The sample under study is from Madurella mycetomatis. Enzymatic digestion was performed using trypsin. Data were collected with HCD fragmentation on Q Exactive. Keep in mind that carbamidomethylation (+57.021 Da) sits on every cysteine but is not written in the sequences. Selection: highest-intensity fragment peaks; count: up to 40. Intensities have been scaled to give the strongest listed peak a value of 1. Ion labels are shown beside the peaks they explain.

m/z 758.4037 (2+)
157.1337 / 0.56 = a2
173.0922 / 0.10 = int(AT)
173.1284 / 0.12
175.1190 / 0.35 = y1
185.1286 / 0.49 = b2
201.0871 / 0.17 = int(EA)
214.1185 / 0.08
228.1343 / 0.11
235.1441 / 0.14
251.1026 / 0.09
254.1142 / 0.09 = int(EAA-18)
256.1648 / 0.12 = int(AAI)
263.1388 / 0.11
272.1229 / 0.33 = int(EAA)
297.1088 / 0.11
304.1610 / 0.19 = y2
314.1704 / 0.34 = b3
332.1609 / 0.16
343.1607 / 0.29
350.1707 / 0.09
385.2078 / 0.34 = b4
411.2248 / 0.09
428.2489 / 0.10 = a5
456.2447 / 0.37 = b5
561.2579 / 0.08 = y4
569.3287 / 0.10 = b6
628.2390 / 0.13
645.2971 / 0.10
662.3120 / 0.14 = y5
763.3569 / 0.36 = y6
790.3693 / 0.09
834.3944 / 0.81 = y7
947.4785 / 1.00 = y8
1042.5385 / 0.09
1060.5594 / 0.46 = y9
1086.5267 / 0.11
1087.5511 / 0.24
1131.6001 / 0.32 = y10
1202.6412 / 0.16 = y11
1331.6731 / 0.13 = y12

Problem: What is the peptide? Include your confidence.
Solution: AIEAAILATTQEER
Confidence: confident, 99%
Lower-ranked matches: nothing close